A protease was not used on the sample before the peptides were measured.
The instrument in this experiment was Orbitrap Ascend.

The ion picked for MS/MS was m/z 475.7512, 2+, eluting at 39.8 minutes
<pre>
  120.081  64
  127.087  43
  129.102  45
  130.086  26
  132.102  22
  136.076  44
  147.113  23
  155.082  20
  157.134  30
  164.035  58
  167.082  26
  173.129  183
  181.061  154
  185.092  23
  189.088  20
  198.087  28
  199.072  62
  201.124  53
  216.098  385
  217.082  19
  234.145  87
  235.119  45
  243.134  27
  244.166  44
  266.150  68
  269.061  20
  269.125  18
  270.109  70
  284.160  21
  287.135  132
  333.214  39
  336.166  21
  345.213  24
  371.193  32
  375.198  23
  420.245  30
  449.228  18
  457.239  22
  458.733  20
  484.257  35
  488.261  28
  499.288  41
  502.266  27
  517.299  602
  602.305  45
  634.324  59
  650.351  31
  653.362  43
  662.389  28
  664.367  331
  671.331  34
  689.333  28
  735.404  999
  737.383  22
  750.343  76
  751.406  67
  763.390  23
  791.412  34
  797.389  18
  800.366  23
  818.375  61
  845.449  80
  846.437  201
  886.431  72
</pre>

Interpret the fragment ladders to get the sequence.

The precursor has m/z 475.7512 and charge 2+, which gives a neutral mass of 949.488 Da.

Beginning at water plus a proton (19.018), read the y ions from the C-terminus:
y1 147.113: +128.095 = K
y2 234.145: +87.032 = S
y3 333.214: +99.069 = V
y4 420.245: +87.031 = S
y5 517.299: +97.054 = P
y6 664.367: +147.068 = F
y7 735.404: +71.037 = A
Interval from the last y ion to the full peptide (MH+): 215.09 = a gap (could be N + T, or Q + S, in either order)

b series (read from the N-terminus; start 1.007, a proton):
b2 216.098: +215.091 = a gap (could be N + T, or Q + S, in either order)
b3 287.135: +71.037 = A

So far the sequence reads (215.091 Da)AFPSVSK, with masses in place of the unread parts.

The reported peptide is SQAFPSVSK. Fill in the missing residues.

215.091: SQ, 215.091 by calculation
Whole peptide: calculated 949.487 Da, measured 949.488.

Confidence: 99%
Assigned peaks:
| m/z | ion |
|---|---|
| 120.08 | immonium F |
| 129.10 | y1-H2O |
| 130.09 | y1-NH3 |
| 147.11 | y1 |
| 167.08 | internal PS-H2O |
| 185.09 | internal PS |
| 198.09 | b2-H2O |
| 199.07 | b2-NH3 |
| 216.10 | b2 |
| 234.15 | y2 |
| 266.15 | internal PSV-H2O |
| 269.13 | b3-H2O |
| 270.11 | b3-NH3 |
| 284.16 | internal PSV |
| 287.14 | b3 |
| 333.21 | y3 |
| 371.19 | internal PSVS |
| 420.25 | y4 |
| 499.29 | y5-H2O |
| 517.30 | y5 |
| 664.37 | y6 |
| 735.40 | y7 |
| 845.45 | y8-H2O |
| 846.44 | y8-NH3 |